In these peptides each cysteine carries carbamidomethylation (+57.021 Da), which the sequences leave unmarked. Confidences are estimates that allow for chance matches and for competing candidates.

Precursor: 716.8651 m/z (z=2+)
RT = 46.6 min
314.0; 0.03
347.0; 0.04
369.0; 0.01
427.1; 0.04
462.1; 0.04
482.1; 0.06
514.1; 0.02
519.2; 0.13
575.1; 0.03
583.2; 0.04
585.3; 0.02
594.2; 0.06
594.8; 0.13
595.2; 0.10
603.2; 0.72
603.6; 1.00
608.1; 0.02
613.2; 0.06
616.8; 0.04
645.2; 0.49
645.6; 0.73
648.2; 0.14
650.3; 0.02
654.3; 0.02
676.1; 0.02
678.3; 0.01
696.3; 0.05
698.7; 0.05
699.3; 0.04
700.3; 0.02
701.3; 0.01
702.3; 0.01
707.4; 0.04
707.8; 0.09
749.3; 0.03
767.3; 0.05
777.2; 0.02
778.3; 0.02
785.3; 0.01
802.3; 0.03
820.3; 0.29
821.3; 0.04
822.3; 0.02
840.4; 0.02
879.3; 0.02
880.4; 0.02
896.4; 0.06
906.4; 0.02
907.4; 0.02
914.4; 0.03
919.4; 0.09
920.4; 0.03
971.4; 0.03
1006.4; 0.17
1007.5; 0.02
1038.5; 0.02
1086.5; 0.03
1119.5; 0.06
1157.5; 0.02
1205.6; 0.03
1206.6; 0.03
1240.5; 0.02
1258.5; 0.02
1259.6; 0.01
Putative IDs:
1) AEILSVTAEGDATR 99%
Mods: none | Formula: C59H101N17O24 | Theoretical neutral mass: 1431.7205 Da | Share of listed intensity explained: 32% | Bonds covered: 11 of 13
Peak annotations: 314.0: b3, 347.0: y3, 427.1: b4, 462.1: y4, 514.1: b5, 519.2: y5, 595.2: b6-H2O, 613.2: b6, 616.8: y12(2+), 648.2: y6, 696.3: b7-H2O, 707.8: precursor-H2O(2+), 767.3: b8-H2O, 802.3: y8-H2O, 820.3: y8, 821.3: y8+i, 896.4: b9-H2O, 914.4: b9, 919.4: y9, 920.4: y9+i, 971.4: b10, 1006.4: y10, 1007.5: y10+i, 1086.5: b11, 1119.5: y11, 1157.5: b12, 1240.5: b13-H2O, 1258.5: b13, 1259.6: b13+i

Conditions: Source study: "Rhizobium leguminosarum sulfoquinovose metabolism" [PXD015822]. Sample from Rhizobium cf. leguminosarum. The protease used was trypsin. The measurements used LTQ Orbitrap Elite as the mass spectrometer and CID for fragmentation. Low-resolution MS/MS; allow 0.5 m/z on fragment masses.